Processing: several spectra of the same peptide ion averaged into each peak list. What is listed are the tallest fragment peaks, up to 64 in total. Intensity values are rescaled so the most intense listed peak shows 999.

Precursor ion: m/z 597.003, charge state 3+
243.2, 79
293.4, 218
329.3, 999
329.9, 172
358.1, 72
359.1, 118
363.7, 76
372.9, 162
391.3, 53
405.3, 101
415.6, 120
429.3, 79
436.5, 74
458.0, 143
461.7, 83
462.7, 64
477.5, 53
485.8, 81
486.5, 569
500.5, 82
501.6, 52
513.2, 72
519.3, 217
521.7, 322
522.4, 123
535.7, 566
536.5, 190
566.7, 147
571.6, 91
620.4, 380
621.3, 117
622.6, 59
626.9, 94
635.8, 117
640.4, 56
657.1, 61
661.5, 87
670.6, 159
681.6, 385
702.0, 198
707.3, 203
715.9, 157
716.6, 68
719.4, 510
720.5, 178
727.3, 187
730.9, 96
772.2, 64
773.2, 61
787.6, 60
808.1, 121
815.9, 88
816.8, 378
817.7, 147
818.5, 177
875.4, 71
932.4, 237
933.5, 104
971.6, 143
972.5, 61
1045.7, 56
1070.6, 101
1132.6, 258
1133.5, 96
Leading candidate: [TMT6plex]-VRGDSIGGVVTC[Carbamidomethyl]IAR
Certainty: 99%
Close rivals: none
Modifications: a TMT 6/10/11-plex tag on the N-terminus and carbamidomethylation on C12; Monoisotopic mass: 1787.9879 Da; Intensity explained: 58%
Assignments:
329.3: b1
486.5: b8(2+)
535.7: b9(2+)
719.4: y6
620.4: y5
1132.6: y11
932.4: y9
519.3: y4
720.5: y6 13C
818.5: y7
372.9: b5(2+)
715.9: b12(2+)
566.7: y11(2+)
458.0: b7(2+) or y9-H2O(2+)
971.6: b8
808.1: b14(2+)
359.1: y3
635.8: b11(2+)
621.3: y5 13C
933.5: y9 13C
1070.6: b9
1133.5: y11 13C
730.9: y14(2+)
626.9: b11-H2O(2+)
243.2: b2(2+)
875.4: y8
972.5: b8 13C
1045.7: y10
640.4: b4-NH3

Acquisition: Sampled organism(s): Zea mays. Fragmentation | CID. Fragment tolerance: 0.5 m/z.